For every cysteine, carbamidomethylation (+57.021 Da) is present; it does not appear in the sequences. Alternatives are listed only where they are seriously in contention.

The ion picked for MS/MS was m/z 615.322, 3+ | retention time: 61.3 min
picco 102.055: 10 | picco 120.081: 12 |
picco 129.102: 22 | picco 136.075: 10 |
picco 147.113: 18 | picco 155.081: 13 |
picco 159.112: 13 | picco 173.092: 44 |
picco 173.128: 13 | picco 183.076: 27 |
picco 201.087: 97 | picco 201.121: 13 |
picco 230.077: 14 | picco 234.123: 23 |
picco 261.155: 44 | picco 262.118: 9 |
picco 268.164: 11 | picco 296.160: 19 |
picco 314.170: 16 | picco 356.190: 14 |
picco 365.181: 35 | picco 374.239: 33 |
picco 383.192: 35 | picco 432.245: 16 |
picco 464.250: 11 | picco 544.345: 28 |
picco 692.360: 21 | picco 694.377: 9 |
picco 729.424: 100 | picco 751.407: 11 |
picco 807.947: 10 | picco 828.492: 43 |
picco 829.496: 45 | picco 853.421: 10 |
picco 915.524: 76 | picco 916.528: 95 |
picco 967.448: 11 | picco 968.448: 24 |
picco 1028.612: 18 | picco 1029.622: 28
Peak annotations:
- y1-H2O, 129.10
- y6, 692.36
- y1, 147.11
- y4, 432.25
- b2, 230.08
- y13(2+), 751.41
- immonium Y, 136.08
- immonium E, 102.06
- y14(2+), 807.95
- y12(2+), 694.38
Putative peptide: DNLNTRPEVIPYPSTK
Probability: 90%
Mods: none; Formula: C81H130N22O27; Monoisotopic mass: 1842.9476 Da; Residues whose order the peaks leave open: D1-N2, T5-I10, P11-Y12, P13-T15
Probably co-isolated: EALSVNAGIINK (2+, m/z 614.85): b2 201.09, y2 261.16, b3 314.17, y3 374.24, y5 544.35, y7 729.42, y8 828.49, y9 915.52, y10 1028.61

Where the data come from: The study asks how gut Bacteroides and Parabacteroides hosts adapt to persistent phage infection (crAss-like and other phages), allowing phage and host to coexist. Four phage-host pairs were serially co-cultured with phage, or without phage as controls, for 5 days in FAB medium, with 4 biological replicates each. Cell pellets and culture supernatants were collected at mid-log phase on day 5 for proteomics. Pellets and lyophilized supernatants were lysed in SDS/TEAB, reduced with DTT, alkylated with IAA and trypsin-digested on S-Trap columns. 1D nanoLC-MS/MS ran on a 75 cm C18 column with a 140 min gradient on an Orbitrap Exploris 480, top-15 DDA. Proteins were digested with trypsin. Spectra were recorded on Orbitrap Exploris 480 using HCD fragmentation.